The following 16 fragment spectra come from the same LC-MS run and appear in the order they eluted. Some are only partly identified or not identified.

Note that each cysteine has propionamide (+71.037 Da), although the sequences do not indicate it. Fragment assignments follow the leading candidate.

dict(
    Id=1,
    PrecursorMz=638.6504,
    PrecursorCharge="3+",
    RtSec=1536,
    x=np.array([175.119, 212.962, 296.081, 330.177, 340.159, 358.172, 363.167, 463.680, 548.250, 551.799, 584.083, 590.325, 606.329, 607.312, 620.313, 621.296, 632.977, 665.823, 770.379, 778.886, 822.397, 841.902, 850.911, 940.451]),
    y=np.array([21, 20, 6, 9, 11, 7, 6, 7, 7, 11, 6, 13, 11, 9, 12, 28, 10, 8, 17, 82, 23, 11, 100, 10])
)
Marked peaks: 175.119 y1; 590.325 y6; 778.886 y14(2+); 822.397 y15(2+); 850.911 y16(2+); 358.172 b5; 770.379 y14-NH3(2+); 841.902 y16-H2O(2+); 340.159 b5-H2O; 330.177 a5; 632.977 p-NH3(3+)
Match: GGVGSPQ(+0.98)RPTQEETTAAAR
Confidence: uncertain
Other possibilities: GGVGSPQRPTQ(+0.98)EETTAAAR, uncertain
The doubt is over which residue is modified.
Species: Bos taurus

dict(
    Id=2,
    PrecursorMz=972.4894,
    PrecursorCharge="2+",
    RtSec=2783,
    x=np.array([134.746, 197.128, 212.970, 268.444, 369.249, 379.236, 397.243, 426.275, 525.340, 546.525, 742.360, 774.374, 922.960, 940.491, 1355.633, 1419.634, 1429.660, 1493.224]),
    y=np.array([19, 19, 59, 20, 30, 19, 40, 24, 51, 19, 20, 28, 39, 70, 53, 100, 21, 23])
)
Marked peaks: 1419.634 y13; 774.374 y14(2+); 922.960 y17(2+); 197.128 b2; 397.243 b4; 525.340 b5; 1355.633 y13-CH4SO; 379.236 b4-H2O; 369.249 a4; 940.491 p-CH4SO(2+)
Match: VPSIKPNAGEESVM(+15.99)NLDK
Confidence: uncertain
Other possibilities: none close

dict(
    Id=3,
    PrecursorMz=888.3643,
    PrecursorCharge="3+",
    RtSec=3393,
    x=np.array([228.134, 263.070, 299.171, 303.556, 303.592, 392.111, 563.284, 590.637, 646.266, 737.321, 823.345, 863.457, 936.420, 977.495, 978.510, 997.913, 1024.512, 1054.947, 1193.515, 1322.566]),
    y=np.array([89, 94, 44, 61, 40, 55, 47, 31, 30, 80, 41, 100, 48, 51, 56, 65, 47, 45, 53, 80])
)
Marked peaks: 563.284 y5; 737.321 y6; 936.420 y8; 1193.515 y10; 1322.566 y11; 823.345 y13(2+); 997.913 y16(2+); 263.070 b2; 392.111 b3
Match: DM(+15.99)EYLYGEHWEEQAQCSEATR as its M+1 isotope
Confidence: probable
Other possibilities: none close
Mods: oxidation on M2
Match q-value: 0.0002
Species: Bos taurus

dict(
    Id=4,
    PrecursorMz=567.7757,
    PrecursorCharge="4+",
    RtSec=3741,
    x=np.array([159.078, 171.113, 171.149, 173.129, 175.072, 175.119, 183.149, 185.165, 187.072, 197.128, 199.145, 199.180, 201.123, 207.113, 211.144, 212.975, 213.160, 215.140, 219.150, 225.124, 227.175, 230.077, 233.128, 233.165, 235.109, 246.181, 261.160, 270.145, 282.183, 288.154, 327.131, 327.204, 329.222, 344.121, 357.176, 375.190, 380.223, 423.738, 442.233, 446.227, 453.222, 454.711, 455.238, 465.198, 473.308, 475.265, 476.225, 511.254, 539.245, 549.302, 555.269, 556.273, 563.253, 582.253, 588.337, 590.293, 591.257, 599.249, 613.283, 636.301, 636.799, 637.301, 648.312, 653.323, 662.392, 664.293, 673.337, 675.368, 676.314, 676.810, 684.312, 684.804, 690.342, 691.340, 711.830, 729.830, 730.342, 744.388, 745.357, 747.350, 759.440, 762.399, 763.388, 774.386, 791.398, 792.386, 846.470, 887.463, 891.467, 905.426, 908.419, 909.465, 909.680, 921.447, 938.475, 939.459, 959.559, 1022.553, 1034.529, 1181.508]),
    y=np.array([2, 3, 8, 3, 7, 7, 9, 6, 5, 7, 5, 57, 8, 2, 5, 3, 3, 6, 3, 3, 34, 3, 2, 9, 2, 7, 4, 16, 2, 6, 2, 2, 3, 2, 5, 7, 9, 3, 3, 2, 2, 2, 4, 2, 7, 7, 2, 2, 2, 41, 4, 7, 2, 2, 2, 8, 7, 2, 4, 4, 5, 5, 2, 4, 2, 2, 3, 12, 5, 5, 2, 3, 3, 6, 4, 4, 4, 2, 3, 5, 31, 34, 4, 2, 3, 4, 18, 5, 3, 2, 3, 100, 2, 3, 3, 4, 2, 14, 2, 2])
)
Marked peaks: 175.119 y1; 475.265 y5; 590.293 y6; 691.340 y7; 792.386 y8; 939.459 y9; 213.160 b2; 327.204 b3; 442.233 b4; 556.273 b5; 653.323 b6; 673.337 y7-H2O; 774.386 y8-H2O; 921.447 y9-H2O; 1034.529 y10-H2O; 905.426 y18-NH3(2+); 539.245 b5-NH3; 636.301 b6-NH3; 185.165 a2
Match: IVNDNPYGNGTAIFTTN(+0.98)GATAR
Confidence: probable
Other possibilities: none close
Mods: deamidation on N17
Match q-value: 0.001
Species: Bos taurus

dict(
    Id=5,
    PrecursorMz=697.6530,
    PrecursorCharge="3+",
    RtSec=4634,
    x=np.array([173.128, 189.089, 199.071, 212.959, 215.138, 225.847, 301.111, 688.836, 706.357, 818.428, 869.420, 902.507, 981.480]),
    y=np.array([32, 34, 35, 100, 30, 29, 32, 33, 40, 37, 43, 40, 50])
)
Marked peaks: 706.357 y6; 869.420 y7; 301.111 b3
Match: DGQLDTEVSEFYEETTVK as its M+1 isotope
Confidence: uncertain
Other possibilities: none close

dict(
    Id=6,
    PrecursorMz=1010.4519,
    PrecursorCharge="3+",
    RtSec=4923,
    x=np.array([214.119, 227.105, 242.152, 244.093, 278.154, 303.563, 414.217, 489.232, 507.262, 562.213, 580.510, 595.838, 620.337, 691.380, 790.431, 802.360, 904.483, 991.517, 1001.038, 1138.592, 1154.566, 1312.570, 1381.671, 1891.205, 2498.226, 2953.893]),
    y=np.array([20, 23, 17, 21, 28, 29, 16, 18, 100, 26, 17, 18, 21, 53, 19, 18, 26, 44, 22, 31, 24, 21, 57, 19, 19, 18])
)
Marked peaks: 278.154 y2; 507.262 y4; 620.337 y5; 691.380 y6; 904.483 y8; 991.517 y9; 1138.592 y10; 1381.671 y13; 214.119 int NV; 244.093 int GGE; 562.213 int PEGYD
Match: EAAPEGYDCYFDNVGGEFSNVAITQMK as its M+3 isotope
Confidence: probable
Other possibilities: none close
Mods: only the fixed ones
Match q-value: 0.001
Species: Bos taurus

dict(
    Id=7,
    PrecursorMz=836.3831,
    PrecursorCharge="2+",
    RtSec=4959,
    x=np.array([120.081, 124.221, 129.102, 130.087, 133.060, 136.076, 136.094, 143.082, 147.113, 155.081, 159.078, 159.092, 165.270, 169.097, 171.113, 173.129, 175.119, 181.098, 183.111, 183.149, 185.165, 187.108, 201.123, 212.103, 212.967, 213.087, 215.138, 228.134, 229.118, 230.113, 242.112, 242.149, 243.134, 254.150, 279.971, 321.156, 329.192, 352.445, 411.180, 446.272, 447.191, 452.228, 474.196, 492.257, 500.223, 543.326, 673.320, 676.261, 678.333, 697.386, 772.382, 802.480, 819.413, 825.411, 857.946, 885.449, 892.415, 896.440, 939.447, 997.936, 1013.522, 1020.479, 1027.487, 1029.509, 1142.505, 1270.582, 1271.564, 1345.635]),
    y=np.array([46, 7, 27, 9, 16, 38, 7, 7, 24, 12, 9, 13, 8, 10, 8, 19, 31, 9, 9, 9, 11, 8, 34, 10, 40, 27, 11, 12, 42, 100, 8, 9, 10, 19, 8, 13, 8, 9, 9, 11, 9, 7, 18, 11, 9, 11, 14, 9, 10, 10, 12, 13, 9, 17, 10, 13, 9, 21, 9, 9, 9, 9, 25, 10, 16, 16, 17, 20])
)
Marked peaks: 175.119 y1; 329.192 y3; 492.257 y4; 678.333 y5; 825.411 y6; 896.440 y7; 1027.487 y8; 1142.505 y9; 1270.582 y10; 159.078 b2; 254.150 b3-H2O; 120.081 Imm-F; 136.076 Imm-Y; 159.092 Imm-W
Match: ASLEQDMAFWYGPR as its M+1 isotope
Confidence: probable
Other possibilities: none close
Mods: none
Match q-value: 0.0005
Species: Bos taurus

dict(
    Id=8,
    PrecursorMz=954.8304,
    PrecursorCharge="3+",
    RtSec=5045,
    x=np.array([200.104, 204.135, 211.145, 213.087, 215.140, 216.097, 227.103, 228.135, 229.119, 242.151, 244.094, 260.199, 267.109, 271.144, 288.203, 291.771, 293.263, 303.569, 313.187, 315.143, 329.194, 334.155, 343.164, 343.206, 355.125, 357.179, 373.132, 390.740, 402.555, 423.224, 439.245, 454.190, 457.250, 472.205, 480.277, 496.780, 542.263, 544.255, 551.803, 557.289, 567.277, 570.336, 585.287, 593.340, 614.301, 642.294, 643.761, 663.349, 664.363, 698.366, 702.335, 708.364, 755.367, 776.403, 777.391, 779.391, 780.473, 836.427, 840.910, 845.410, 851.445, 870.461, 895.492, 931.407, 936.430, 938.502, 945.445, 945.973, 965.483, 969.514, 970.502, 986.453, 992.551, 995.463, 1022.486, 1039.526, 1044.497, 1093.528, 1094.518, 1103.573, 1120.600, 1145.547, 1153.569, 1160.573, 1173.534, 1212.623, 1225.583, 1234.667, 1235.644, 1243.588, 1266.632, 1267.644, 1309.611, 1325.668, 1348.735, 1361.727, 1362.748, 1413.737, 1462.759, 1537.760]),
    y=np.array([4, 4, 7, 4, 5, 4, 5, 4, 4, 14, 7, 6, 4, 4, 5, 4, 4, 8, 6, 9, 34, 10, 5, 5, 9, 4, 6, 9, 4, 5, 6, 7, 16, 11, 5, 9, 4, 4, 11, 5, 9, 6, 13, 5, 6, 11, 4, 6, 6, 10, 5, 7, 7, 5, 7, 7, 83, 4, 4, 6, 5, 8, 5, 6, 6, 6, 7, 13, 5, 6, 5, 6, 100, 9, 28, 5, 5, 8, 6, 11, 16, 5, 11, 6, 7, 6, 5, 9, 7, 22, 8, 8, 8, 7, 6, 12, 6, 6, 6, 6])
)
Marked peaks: 329.194 y3; 457.250 y4; 570.336 y5; 780.473 y7; 390.740 y7(2+); 895.492 y8; 992.551 y9; 496.780 y9(2+); 1120.600 y10; 1361.727 y13; 938.502 y18(2+); 373.132 b4; 472.205 b5; 585.287 b6; 698.366 b7; 986.453 b9; 1243.588 b12; 439.245 y8-H2O(2+); 1103.573 y10-NH3; 551.803 y10-H2O(2+); 355.125 b4-H2O; 454.190 b5-H2O; 567.277 b6-H2O; 1225.583 b12-H2O; 557.289 a6; 200.104 int AGA; 211.145 int PL; 213.087 int PD; 228.135 int IN; 242.151 int LQ; 313.187 int ALQ; 315.143 int WAG; 423.224 int PDPL; 664.363 int PDPLLQ
Match: EGADVIINCTGVWAGALQPDPLLQPGR as its M+1 isotope
Confidence: secure
Other possibilities: none close
Mods: only the fixed ones
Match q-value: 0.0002
Species: Bos taurus

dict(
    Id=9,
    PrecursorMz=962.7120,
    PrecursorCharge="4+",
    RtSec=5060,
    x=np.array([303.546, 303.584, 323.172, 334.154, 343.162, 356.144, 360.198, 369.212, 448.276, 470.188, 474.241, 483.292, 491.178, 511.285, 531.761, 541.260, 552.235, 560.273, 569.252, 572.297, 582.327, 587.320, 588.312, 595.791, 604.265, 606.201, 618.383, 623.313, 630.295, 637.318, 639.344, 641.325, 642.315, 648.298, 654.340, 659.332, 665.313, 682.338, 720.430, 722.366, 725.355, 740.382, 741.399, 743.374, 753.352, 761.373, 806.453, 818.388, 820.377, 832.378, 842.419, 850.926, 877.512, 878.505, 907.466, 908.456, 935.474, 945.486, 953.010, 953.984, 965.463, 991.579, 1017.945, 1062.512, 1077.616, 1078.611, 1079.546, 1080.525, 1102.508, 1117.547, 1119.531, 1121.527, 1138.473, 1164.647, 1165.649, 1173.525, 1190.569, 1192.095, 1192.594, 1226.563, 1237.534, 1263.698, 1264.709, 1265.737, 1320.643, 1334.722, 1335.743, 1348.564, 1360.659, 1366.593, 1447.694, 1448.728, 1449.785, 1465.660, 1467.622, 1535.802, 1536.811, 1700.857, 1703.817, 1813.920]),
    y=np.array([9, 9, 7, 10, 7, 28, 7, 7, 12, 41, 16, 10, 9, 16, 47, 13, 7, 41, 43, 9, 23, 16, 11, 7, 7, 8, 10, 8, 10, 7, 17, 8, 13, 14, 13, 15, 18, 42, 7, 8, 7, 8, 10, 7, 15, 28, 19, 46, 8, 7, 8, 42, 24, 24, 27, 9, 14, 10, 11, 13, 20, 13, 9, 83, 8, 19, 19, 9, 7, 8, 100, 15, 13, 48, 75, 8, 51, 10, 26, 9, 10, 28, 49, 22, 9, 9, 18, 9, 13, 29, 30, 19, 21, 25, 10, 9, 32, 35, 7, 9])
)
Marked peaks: 360.198 y3; 474.241 y4; 587.320 y5; 818.388 y7; 965.463 y8; 1062.512 y9; 531.761 y9(2+); 1119.531 y10; 560.273 y10(2+); 1190.569 y11; 595.791 y11(2+); 1360.659 y13; 1447.694 y14; 1700.857 y17; 850.926 y17(2+); 1813.920 y18; 907.466 y18(2+); 1192.095 y23(2+); 648.298 b7; 761.373 b8; 1138.473 b11; 1237.534 b12; 1366.593 b13; 1465.660 b14; 1102.508 y10-NH3; 1173.525 y11-NH3; 842.419 y17-NH3(2+); 630.295 b7-H2O; 743.374 b8-H2O; 1348.564 b13-H2O; 356.144 int PEE; 491.178 int IM(+15.99)DD; 511.285 int PGVSGL; 1192.594 y23(2+)+i
Match: ASSTGMIIM(+15.99)DDVEVPEEN(+0.98)VLPGVSGLAGPFGCLNNAR
Confidence: favoured
Other possibilities: ASSTGMIIM(+15.99)DDVEVPEENVLPGVSGLAGPFGCLNNAR as its M+1 isotope, outside chance
Deamidation and a 13C precursor both add about 1 Da.
Species: Bos taurus

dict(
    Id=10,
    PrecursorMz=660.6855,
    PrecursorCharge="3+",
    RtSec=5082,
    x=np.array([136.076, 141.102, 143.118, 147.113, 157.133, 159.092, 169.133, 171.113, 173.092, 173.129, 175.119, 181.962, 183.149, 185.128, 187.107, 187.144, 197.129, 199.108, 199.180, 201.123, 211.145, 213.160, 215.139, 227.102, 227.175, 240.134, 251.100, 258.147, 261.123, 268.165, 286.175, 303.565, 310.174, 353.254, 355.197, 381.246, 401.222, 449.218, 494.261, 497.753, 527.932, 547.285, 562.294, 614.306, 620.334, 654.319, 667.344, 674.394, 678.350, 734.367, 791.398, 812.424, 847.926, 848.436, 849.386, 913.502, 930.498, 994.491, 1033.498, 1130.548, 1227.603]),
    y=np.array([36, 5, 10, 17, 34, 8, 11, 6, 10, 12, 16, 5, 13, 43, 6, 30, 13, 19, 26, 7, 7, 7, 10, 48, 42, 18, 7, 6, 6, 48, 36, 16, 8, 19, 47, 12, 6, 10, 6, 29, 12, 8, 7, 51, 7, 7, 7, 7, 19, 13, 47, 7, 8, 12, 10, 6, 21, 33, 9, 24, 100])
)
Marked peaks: 147.113 y1; 310.174 y2; 1033.498 y8; 1130.548 y9; 1227.603 y10; 614.306 y10(2+); 678.350 y11(2+); 791.398 y13(2+); 185.128 b2; 286.175 b3; 734.367 y12-NH3(2+); 268.165 b3-H2O; 381.246 b4-H2O; 157.133 a2; 173.092 int AT; 183.149 int LP-CO; 187.144 int TL-CO; 197.129 int TL-H2O; 199.108 int PE-CO; 211.145 int LP; 215.139 int TL; 227.102 int PE; 240.134 int EK-H2O; 258.147 int EK; 355.197 int PEK; 494.261 int PPAID; 136.076 Imm-Y; 159.092 Imm-W
Match: LATLPEKPPAIDW(+3.99)AYYK
Confidence: probable
Other possibilities: none close
Mods: oxidation to kynurenine on W13
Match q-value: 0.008

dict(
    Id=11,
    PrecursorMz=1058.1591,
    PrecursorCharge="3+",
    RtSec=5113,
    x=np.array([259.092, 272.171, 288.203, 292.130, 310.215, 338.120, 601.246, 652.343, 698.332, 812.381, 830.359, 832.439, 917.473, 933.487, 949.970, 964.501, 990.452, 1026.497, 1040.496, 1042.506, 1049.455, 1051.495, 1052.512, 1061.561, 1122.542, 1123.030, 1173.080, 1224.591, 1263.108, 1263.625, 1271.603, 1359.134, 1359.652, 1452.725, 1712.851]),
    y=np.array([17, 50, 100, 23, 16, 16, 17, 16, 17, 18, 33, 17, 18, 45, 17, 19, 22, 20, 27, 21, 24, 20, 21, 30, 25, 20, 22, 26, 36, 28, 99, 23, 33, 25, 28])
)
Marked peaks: 288.203 y2; 832.439 y7; 933.487 y8; 1061.561 y9; 1452.725 y12; 1712.851 y14; 949.970 y16(2+); 1271.603 y22(2+); 292.130 b3; 1026.497 y18-NH3(2+); 1263.108 y22-NH3(2+); 1051.495 p-H2O(3+); 338.120 int YC
Match: FGSYCPTTCGIADFLNNYQTSVDKDLR as its M+2 isotope
Confidence: probable
Other possibilities: none close
Mods: only the fixed ones
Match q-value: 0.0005
Species: Bos taurus

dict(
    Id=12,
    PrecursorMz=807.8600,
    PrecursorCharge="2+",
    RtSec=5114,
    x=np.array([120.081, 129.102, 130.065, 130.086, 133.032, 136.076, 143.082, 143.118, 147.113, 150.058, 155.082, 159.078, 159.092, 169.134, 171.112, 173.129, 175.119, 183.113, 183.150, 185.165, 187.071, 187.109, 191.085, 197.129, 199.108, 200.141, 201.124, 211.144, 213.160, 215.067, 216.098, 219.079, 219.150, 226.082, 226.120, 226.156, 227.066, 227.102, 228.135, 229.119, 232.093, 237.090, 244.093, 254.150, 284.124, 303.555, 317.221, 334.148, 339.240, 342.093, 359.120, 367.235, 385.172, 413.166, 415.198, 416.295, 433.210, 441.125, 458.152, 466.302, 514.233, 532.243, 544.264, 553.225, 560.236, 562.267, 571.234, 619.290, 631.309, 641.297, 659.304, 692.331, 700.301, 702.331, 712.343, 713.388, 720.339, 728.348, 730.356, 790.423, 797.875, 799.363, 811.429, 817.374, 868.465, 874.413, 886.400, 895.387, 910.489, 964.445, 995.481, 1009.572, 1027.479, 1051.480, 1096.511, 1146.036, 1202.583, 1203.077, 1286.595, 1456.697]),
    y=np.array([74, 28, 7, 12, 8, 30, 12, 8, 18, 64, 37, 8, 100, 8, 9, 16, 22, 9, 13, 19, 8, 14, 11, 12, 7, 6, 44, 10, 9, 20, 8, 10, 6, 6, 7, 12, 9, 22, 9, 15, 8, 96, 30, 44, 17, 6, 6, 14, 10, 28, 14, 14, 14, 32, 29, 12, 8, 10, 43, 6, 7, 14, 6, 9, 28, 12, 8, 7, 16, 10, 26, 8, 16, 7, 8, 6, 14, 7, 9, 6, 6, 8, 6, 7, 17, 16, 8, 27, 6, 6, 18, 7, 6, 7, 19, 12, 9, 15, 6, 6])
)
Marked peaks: 150.058 y1; 237.090 y2; 895.387 y8; 229.119 b2; 415.198 b3; 562.267 b4; 619.290 b5; 720.339 b6; 219.079 y2-H2O; 702.331 b6-H2O; 201.124 a2; 284.124 int PEG; 385.172 int GTPE; 413.166 int PEGE; 433.210 int GEFV; 560.236 int PEGEF; 659.304 int PEGEFV; 120.081 Imm-F; 159.092 Imm-W
Match: DIWFGTPEGEFVSM
Confidence: secure
Other possibilities: none close
Mods: none
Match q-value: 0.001
Species: Bos taurus

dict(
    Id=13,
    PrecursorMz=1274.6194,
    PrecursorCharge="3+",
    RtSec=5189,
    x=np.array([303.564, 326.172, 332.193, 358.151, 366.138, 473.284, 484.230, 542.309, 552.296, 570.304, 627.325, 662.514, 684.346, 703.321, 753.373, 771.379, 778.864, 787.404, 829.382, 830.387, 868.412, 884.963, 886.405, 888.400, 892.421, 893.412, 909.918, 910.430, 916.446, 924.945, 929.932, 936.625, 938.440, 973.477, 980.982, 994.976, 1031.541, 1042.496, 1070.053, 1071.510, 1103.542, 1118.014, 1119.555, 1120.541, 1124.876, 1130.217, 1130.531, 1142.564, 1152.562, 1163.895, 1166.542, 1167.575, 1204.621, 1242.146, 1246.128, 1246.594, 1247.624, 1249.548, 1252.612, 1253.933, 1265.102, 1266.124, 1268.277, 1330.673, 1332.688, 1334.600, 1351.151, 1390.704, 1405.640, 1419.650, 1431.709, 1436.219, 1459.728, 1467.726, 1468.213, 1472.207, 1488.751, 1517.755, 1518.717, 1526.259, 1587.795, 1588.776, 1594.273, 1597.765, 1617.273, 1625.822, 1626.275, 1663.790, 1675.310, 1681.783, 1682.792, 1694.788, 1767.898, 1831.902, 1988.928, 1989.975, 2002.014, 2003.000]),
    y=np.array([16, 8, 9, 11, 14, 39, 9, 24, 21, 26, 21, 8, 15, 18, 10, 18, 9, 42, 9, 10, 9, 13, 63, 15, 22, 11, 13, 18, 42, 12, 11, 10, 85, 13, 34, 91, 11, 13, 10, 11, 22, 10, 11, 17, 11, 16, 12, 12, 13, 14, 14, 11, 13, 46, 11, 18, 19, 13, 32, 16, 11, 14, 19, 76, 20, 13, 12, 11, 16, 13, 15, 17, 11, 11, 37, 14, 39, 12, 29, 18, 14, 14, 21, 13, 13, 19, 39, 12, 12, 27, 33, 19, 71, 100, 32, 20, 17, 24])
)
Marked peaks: 473.284 y4; 787.404 y7; 973.477 y9; 1120.541 y10; 1330.673 y12; 1431.709 y13; 1488.751 y14; 1587.795 y15; 1831.902 y17; 916.446 y17(2+); 2002.014 y19; 1070.053 y20(2+); 1467.726 y27(2+); 332.193 b3; 570.304 b5; 627.325 b6; 684.346 b7; 771.379 b8; 886.405 b9; 1042.496 b11; 1334.600 b13; 1405.640 b14; 703.321 b14(2+); 1518.717 b15; 1681.783 b16; 909.918 b17(2+); 938.440 b18(2+); 1988.928 b19; 994.976 b19(2+); 1166.542 b22(2+); 1459.728 b28(2+); 1767.898 y17-CH4SO; 1142.564 y21-H2O(2+); 1588.776 y30-NH3(2+); 1617.273 y31-NH3(2+); 552.296 b5-H2O; 753.373 b8-H2O; 1663.790 b16-H2O; 929.932 b18-NH3(2+); 542.309 a5; 1252.612 p-CH4SO(3+); 1268.277 p-NH3(3+); 358.151 int YHG; 1682.792 b16+i; 2003.000 y19+i
Match: AFITHGGSN(+0.98)GVYEAIYHGIPM(+15.99)VGTPLFADQADNIAR as its M+2 isotope
Confidence: probable
Other possibilities: none close
Mods: deamidation on N9 and oxidation on M21

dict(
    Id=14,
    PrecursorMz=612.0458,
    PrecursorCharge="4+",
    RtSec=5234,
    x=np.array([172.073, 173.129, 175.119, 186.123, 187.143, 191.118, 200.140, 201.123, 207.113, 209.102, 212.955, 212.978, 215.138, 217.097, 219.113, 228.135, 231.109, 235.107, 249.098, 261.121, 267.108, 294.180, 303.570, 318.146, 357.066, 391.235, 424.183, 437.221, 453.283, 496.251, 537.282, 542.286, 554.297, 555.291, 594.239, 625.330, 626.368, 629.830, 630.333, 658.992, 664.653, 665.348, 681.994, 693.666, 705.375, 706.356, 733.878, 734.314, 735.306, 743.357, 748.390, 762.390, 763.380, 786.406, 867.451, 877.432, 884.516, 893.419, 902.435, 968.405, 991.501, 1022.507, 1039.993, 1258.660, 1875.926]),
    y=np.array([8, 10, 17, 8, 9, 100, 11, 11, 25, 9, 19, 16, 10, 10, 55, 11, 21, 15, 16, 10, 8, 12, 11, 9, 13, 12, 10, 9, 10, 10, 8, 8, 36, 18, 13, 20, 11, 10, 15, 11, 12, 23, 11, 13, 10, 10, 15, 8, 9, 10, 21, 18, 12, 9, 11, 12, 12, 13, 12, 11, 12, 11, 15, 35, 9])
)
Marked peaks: 294.180 y2; 554.297 y4; 625.330 y5; 762.390 y6; 991.501 y8; 496.251 y8(2+); 1258.660 y11; 629.830 y11(2+); 665.348 y12(2+); 733.878 y13(2+); 902.435 y16(2+); 664.653 y18(3+); 1039.993 y19(2+); 693.666 y19(3+); 219.113 b2; 437.221 y7-NH3(2+); 191.118 a2; 173.129 int VT-CO; 201.123 int VT; 207.113 int FS-CO; 209.102 int HA; 217.097 int FS-H2O; 235.107 int FS; 261.121 int PY; 630.333 y11(2+)+i
Match: FAFSTSSSYHAPAVTQHAPYFK as its M+1 isotope
Confidence: secure
Other possibilities: none close
Mods: none
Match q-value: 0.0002
Species: Bos taurus

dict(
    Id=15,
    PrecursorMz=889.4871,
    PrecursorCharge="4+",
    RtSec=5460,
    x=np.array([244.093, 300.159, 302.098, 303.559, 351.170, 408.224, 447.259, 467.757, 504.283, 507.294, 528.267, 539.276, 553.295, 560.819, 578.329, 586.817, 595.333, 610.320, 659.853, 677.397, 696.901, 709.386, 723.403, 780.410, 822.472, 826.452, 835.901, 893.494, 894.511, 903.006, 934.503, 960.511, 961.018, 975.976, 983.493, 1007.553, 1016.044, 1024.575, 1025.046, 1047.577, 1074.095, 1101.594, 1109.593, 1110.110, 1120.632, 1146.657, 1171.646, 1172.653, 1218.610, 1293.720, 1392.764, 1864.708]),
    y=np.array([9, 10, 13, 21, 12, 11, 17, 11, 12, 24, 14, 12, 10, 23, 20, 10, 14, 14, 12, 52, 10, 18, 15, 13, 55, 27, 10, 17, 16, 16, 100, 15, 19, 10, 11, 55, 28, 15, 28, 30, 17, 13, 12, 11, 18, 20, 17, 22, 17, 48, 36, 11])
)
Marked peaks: 934.503 y7; 467.757 y7(2+); 1047.577 y8; 1146.657 y9; 1293.720 y10; 1392.764 y11; 696.901 y11(2+); 903.006 y15(2+); 960.511 y16(2+); 1024.575 y17(2+); 1074.095 y18(2+); 1109.593 y19(2+); 553.295 b5; 723.403 b7; 822.472 b8; 893.494 b9; 1007.553 b10; 1120.632 b11; 894.511 y15-NH3(2+); 1016.044 y17-NH3(2+); 244.093 int EN; 302.098 int DAD; 610.320 int PENVVA; 961.018 y16(2+)+i
Match: LPENVVAVANLSEAVQDADLLVFVIPHQFIHR as its M+1 isotope
Confidence: probable
Other possibilities: none close
Mods: none
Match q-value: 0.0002

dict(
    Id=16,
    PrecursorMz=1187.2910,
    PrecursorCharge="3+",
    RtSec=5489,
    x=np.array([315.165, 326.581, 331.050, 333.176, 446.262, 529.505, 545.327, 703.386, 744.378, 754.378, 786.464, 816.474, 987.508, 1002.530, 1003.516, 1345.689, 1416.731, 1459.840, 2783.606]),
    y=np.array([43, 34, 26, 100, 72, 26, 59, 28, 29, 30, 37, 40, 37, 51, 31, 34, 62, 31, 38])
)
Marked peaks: 333.176 y3; 446.262 y4; 545.327 y5; 786.464 y7; 1345.689 y12; 1416.731 y13; 703.386 b6; 816.474 b7; 1002.530 b9; 315.165 y3-H2O
Match: VM(+15.99)LPVFLGEPVSPEMLATTLAELDMALQVLEGK as its M+2 isotope
Confidence: probable
Other possibilities: none close
Mods: oxidation on M2
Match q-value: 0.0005
Species: Bos taurus

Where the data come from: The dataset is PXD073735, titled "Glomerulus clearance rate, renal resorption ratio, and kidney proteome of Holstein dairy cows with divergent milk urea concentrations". Organism: Bos taurus. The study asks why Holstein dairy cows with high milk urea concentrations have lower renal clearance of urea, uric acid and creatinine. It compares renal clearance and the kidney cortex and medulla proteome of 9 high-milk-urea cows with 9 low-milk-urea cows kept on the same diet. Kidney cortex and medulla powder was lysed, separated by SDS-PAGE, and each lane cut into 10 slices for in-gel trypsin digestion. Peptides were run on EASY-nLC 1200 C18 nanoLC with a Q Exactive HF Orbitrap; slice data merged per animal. Conditions of this sample: strain: German Holstein; material: kidney cortex and medulla; medium: total mixed ration, 15% crude protein. enzyme=trypsin. For these measurements the instrument was Q Exactive HF.